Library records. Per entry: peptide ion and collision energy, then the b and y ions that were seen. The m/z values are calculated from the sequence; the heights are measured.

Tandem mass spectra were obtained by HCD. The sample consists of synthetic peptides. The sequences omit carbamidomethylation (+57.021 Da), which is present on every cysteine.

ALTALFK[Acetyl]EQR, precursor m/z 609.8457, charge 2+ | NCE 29
175.119;120 y1
185.128;310 b2
286.176;250 b3
303.178;130 y2
357.213;150 b4
375.201;50 y5++
431.743;150 y6++
432.220;170 y3
467.261;30 y7++
470.297;30 b5
517.785;30 y8++
602.326;350 y4
617.366;20 b6
749.394;1000 y5
862.478;620 y6
933.515;410 y7
1034.563;500 y8
1044.572;20 b9

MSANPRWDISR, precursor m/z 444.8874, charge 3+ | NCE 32
175.119;110 y1
219.080;30 b2
262.151;20 y2
375.235;170 y3
465.251;190 y7++
522.273;90 y8++
557.791;310 y9++
601.307;1000 y10++
676.341;50 y5

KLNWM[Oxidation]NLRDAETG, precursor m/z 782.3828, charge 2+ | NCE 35
177.087;640 y2
242.186;400 b2
356.229;360 b3
594.303;160 b9++
648.295;480 y6
694.343;320 b11++
761.379;320 y7
875.422;1000 y8
1022.457;360 y9
1208.536;280 y10
1322.579;400 y11
1435.663;160 y12

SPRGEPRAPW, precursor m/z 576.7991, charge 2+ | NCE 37
185.092;60 b2
205.097;100 y1
264.132;20 b5++
302.150;830 y2
341.193;90 b3
373.187;100 y3
390.709;600 b7++
398.215;30 b4
426.228;100 b8++
474.754;70 b9++
484.757;90 y8++
527.257;690 b5
529.288;40 y4
533.283;110 y9++
624.310;20 b6
626.341;1000 y5
755.383;40 y6
780.411;20 b7
812.405;440 y7

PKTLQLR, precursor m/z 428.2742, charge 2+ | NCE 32
175.119;160 y1
226.155;240 b2
288.203;30 y2
327.203;30 b3
379.748;130 y6++
416.262;70 y3
529.346;210 y4
568.345;20 b5
630.393;1000 y5
681.429;20 b6
758.488;260 y6

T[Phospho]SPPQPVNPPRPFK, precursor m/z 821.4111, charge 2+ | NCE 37
147.113;40 y1
391.234;20 y3
526.306;60 y9++
547.335;20 y4
638.862;60 y11++
644.388;40 y5
687.388;660 y12++
741.441;370 y6
855.484;120 y7
954.552;30 y8
1051.605;660 y9
1179.663;80 y10
1276.716;1000 y11
1373.769;20 y12

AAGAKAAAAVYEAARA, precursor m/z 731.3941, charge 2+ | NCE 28
136.074;30 imm Y
143.081;40 b2
200.103;220 b3
271.140;320 b4
317.193;50 y3
388.230;70 y4
399.235;190 b5
470.272;510 b6
541.309;330 b7
596.328;330 y12++
612.346;210 b8
631.846;40 y13++
660.357;290 y14++
686.870;170 b15++
695.875;170 y15++
850.442;380 y8
921.479;580 y9
992.516;750 y10
1063.553;1000 y11
1191.648;150 y12

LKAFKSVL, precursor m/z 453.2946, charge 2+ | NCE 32
132.102;360 y1
231.170;80 y2
242.186;360 b2
297.186;80 y5++
313.223;140 b3
318.202;30 y3
338.213;20 b6++
387.747;100 b7++
396.753;830 y7++
446.297;490 y4
460.292;60 b4
588.387;100 b5
593.366;290 y5
664.403;1000 y6
675.419;70 b6
774.487;100 b7
792.498;320 y7

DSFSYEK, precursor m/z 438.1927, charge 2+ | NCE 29
147.113;240 y1
203.066;270 b2
276.155;260 y2
337.163;50 y5++
439.219;290 y3
526.251;1000 y4
673.319;730 y5
760.351;80 y6

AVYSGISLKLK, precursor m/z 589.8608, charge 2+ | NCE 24
147.113;50 y1
171.113;250 b2
260.197;50 y2
334.176;100 b3
379.760;10 y7++
388.292;40 y3
421.208;60 b4
423.276;40 y8++
478.230;20 b5
501.376;30 y4
504.808;1000 y9++
554.342;100 y10++
588.408;130 y5
591.314;30 b6
701.492;50 y6
758.513;190 y7
845.545;270 y8
1008.609;370 y9
1032.609;30 b10

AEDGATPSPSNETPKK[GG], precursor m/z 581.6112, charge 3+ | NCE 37
201.087;380 b2
261.156;310 y1
316.114;90 b3
373.135;40 b4
389.251;160 y2
444.173;50 b5
486.303;1000 y3
507.764;350 y8++
545.220;100 b6
551.280;80 y9++
587.351;260 y4
599.807;90 y10++
650.331;30 y11++
716.394;110 y5
729.305;30 b8
830.437;180 y6
917.469;220 y7
1014.521;320 y8
1101.553;110 y9
1198.606;140 y10

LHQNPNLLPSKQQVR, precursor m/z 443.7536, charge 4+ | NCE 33
175.119;90 y1
251.150;160 b2
274.187;30 y2
281.500;70 y7+++
295.656;10 b5++
329.703;80 y5++
352.677;60 b6++
373.219;130 y6++
379.209;110 b3
402.246;80 y3
409.219;40 b7++
421.746;1000 y7++
427.254;20 y11+++
478.288;90 y8++
493.252;290 b4
530.305;250 y4
534.830;10 y9++
591.851;20 y10++
658.399;140 y5
704.347;120 b6
745.432;310 y6
817.432;80 b7
842.484;140 y7